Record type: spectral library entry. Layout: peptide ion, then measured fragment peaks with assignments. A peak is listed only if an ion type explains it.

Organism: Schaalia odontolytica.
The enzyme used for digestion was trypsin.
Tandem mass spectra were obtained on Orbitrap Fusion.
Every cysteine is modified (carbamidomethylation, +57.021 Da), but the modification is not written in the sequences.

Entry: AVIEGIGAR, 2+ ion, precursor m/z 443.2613
143.118 26 a2
158.092 2 y1-NH3
171.113 15 b2
175.119 4 y1
215.139 7 internal IE-CO
243.133 6 internal IE
284.196 3 b3
286.150 4 y3-NH3
300.155 3 internal IEG
303.177 7 y3
416.261 4 y4
456.257 2 y5-NH3
473.282 67 y5
584.314 11 y6-H2O
602.325 84 y6
698.386 2 y7-NH3
715.409 100 y7
814.471 1 y8
Match probability: 99%

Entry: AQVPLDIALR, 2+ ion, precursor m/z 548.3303
175.119 2 y1
183.076 6 b2-NH3
200.103 25 b2
299.171 4 b3
472.324 6 y4
587.355 5 y5
700.435 3 y6
780.457 1 y7-NH3
797.487 100 y7
896.555 21 y8
Match probability: 99%